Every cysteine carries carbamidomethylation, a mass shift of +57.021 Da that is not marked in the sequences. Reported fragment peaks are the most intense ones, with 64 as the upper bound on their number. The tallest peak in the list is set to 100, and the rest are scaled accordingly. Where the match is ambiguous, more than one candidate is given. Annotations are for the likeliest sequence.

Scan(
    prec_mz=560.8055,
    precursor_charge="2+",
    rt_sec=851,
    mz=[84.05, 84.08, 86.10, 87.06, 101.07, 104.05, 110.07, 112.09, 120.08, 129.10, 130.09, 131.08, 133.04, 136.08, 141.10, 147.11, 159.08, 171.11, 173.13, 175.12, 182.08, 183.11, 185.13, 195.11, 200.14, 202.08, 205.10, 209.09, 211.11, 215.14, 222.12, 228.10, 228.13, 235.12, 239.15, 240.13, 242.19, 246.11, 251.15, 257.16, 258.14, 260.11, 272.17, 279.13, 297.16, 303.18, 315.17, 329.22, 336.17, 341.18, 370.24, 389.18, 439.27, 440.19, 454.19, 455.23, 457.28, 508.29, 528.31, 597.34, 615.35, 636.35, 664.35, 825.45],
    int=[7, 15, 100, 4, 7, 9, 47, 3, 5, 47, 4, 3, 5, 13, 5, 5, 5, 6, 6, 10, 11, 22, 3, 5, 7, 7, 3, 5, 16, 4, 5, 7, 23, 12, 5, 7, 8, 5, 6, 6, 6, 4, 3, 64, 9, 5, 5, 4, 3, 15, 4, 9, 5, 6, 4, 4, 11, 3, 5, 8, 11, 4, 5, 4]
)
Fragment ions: [(182.08, "y1+ +Y"), (279.13, "y2+ +P"), (228.13, "b2+ +LN"), (315.17, "b3+ +S"), (389.18, "y3-H2O+"), (211.11, "b2-NH3+"), (297.16, "b3-H2O+"), (455.23, "b5-H2O+"), (825.45, "b8-NH3+"), (200.14, "a2+"), (228.10, "internal SAS-H2O"), (246.11, "internal SAS"), (329.22, "internal SLK"), (370.24, "internal LKQ"), (457.28, "internal SLKQ"), (84.05, "imm Q-NH3"), (84.08, "imm K-NH3"), (86.10, "imm L/I"), (87.06, "imm N"), (101.07, "imm Q"), (136.08, "imm Y")]
Proposed peptides:
1) LNSASLKQPY 0.40
Neutral mass: 1119.596 Da

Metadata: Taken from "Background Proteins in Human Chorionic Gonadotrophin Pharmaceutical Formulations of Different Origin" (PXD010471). This sample is of Homo sapiens origin. Protease: trypsin. Tandem mass spectra were obtained on Q Exactive by means of HCD fragmentation.